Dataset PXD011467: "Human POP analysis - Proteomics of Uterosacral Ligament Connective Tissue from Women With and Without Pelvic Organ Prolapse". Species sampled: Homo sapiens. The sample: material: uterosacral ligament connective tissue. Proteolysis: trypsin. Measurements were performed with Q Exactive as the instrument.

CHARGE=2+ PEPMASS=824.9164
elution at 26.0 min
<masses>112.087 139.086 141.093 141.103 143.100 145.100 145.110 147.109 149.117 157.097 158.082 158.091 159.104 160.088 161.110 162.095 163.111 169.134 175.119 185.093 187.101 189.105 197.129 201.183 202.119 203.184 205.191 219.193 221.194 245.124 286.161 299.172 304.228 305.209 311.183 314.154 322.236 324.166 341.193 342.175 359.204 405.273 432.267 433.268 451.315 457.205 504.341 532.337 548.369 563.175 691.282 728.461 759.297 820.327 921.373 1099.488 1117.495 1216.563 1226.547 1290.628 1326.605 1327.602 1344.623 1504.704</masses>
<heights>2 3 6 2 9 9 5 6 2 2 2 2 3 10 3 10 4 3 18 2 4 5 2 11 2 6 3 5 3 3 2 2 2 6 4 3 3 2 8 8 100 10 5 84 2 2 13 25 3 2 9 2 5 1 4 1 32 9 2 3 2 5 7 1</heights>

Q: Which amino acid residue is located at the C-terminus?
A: Arginine, symbol R.

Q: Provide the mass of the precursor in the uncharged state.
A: The calculation (m/z − 1.00728) × 2 returns 1647.818 Da.

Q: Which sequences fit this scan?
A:
1. [iTRAQ8plex]-QVPVTEGC[Carbamidomethyl]DPSR (0.99)

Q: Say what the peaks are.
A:
359.204 → y3
433.268 → b1
1117.495 → y10
532.337 → b2
175.119 → y1
504.341 → a2
405.273 → a1
691.282 → y6
1216.563 → y11
341.193 → y3-18
342.175 → y3-17
921.373 → y8
169.134 → int(VP-28)
1290.628 → b9
245.124 → y2-17
197.129 → int(VP)
158.091 → y1-17
185.093 → int(PS)
728.461 → b4
157.097 → int(PS-28)
112.087 → imm. R-17
457.205 → y4-17
820.327 → y7
1099.488 → y10-18

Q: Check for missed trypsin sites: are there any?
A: None present.

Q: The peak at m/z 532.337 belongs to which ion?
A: The m/z 532.337 peak is b2, meaning the first 2 residues (QV), charge 1+.